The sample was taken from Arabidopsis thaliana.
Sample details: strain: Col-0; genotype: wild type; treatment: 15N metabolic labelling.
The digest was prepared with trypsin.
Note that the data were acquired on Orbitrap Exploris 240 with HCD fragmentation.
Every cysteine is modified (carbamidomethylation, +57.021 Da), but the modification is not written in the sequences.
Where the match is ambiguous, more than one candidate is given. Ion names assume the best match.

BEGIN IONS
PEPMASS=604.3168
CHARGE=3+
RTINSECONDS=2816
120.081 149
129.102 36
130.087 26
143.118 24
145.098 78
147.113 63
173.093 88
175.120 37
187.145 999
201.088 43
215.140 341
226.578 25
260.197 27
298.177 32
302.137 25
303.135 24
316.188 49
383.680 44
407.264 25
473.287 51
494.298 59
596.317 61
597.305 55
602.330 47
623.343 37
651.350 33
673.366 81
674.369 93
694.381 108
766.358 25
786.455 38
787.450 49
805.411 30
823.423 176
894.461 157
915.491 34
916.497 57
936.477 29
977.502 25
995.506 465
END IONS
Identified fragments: 175.12 = y1, 473.29 = y4, 602.33 = y5, 673.37 = y6, 786.46 = y7, 915.49 = y8
Top hit: PQEAQQTLEIAEANLR
Conf.: 0.90
Mods: none
Chemical formula: C76H127N23O28
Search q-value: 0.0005
Precursor neutral mass: 1809.929 Da
Termini: one end was not made by the enzyme
Order not shown by the fragments: P1-L8, A13-L15